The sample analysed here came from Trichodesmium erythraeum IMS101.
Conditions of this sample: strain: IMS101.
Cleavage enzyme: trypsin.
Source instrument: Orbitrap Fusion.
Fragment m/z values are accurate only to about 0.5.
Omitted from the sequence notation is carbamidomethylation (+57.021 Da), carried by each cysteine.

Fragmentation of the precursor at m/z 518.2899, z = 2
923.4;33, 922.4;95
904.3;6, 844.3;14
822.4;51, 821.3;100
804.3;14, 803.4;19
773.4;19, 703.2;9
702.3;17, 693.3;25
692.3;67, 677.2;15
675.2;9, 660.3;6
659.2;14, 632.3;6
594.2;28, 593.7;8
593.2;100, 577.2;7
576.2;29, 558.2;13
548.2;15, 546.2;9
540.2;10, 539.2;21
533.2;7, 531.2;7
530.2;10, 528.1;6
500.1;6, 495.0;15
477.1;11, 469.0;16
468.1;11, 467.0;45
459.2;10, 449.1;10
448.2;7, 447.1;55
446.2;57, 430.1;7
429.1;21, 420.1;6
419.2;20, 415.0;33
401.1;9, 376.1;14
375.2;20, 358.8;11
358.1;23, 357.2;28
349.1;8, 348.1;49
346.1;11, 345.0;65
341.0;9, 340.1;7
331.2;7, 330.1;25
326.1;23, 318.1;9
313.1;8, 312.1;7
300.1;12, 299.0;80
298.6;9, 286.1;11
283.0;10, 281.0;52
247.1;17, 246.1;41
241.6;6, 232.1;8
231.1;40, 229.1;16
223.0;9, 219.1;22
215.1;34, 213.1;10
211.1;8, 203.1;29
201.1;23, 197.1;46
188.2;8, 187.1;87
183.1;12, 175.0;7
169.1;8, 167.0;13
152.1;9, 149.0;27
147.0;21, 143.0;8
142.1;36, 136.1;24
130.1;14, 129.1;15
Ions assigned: 147.0 -> y1 +K; 246.1 -> y2 +V; 375.2 -> y3 +E; 446.2 -> y4 +A; 593.2 -> y5 +F; 692.3 -> y6 +V; 821.3 -> y7 +E; 922.4 -> y8 +T; 215.1 -> b2 +IT; 357.2 -> y3-18; 429.1 -> y4-17; 576.2 -> y5-17; 675.2 -> y6-17; 904.3 -> y8-18; 197.1 -> b2-18; 326.1 -> b3-18; 187.1 -> a2; 430.1 -> y4-17 M+1; 577.2 -> y5-17 M+1; 693.3 -> y6 M+1; 822.4 -> y7 M+1; 923.4 -> y8 M+1
Best hit: ITEVFAEVK
Certainty: high, 99%
Error: +0.4 ppm | Share of listed intensity explained: 41% | Protein match: Isoleucine--tRNA ligase (ileS, Q10YK7) | Species: Trichodesmium erythraeum | Neutral mass: 1034.565 Da | Order taken from the database: none